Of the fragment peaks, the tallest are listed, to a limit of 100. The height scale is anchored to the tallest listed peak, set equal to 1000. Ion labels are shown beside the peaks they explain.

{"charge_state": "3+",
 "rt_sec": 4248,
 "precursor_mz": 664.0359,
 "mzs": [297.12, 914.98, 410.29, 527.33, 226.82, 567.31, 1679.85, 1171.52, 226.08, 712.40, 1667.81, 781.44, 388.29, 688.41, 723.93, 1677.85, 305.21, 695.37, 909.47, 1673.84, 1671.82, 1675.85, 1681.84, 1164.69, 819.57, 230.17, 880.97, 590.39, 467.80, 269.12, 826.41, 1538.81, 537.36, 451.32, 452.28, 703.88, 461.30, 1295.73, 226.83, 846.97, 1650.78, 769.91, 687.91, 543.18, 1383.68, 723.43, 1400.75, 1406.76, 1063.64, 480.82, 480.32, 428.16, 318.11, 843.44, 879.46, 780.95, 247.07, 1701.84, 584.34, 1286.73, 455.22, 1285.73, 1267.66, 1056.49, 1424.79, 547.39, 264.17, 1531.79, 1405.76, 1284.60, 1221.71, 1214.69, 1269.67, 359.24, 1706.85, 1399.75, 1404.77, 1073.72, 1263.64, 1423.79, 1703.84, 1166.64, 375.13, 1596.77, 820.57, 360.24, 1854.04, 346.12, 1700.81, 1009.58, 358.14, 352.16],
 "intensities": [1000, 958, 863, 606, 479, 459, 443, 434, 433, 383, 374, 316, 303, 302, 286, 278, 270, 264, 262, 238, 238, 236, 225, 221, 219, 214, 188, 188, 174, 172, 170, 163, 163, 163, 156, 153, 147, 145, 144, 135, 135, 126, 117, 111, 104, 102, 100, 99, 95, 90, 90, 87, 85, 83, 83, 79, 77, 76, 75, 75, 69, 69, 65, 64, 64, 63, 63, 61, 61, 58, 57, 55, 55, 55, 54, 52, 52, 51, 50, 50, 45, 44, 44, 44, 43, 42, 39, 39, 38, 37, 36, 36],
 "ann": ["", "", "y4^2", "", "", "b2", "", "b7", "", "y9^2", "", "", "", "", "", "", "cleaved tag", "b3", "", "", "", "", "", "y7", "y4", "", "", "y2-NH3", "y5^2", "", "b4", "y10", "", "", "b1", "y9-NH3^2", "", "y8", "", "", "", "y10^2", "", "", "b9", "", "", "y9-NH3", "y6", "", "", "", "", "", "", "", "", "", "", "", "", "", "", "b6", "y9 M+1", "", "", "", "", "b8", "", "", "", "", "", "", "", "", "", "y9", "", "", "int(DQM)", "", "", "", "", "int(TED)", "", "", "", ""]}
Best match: [+304.2071]-FDQMTEDLVK[+304.2071]R
Reliability: 99%
Other contenders: -
Formula: C75[13C]14H146N18[15N]4O26S
Monoisotopic mass: 1989.0850 Da
Error: +0.4 ppm
Explained intensity: 31%
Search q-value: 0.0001
Protein: Chaperone protein DnaK (dnaK, Q6MNF8)
Position in protein: 297-307
Protein's organism: Bdellovibrio bacteriovorus
Neutral mass: 1989.086 Da

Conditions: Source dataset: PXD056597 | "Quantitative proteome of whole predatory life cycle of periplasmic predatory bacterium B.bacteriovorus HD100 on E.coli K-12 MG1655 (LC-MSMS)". The sample analysed here came from Bdellovibrio bacteriovorus HD100. Recorded for this sample: strain: HD100 and K-12 MG1655; material: cell pellet; genotype: wild type; medium: Ca/HEPES buffer. Cleaved with trypsin. For these measurements the instrument was Orbitrap Fusion Lumos.